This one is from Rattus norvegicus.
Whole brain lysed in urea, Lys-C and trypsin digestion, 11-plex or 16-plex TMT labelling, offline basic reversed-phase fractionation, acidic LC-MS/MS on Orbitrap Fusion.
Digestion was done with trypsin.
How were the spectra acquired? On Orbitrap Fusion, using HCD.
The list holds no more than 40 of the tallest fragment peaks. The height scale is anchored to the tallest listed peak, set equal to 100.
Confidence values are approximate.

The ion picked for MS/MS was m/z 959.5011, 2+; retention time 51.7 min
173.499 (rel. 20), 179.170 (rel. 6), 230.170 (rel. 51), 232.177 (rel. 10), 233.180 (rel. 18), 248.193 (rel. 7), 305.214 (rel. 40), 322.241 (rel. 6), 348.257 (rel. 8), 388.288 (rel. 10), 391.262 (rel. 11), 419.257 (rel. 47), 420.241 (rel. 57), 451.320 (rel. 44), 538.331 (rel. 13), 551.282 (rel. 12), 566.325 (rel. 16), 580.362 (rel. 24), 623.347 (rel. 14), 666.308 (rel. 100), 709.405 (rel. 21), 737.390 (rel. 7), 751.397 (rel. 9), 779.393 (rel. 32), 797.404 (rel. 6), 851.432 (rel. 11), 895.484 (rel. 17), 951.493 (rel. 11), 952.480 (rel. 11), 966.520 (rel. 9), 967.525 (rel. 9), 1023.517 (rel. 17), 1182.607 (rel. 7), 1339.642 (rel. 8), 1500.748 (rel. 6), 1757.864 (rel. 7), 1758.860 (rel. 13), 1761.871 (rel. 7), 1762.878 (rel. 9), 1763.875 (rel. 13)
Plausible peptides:
1. (+304.21)-NFGGGNTAWEEK(+304.21) (99%)
Molecular formula: C73[13C]14H130N18[15N]4O26
Mass error: -0.1 ppm
Bond coverage: 10 of 11
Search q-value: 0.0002
Organism: Rattus norvegicus
Observed mass: 1916.988 Da
Fragment annotation:
- intact tag, 305.214
- a1, 391.262
- b1, 419.257
- y1, 451.320
- a2, 538.331
- b2, 566.325
- y2, 580.362
- b3, 623.347
- y3, 709.405
- b5, 737.390
- b6, 851.432
- y4, 895.484
- b7, 952.480
- y5, 966.520
- y5+i, 967.525
- b8, 1023.517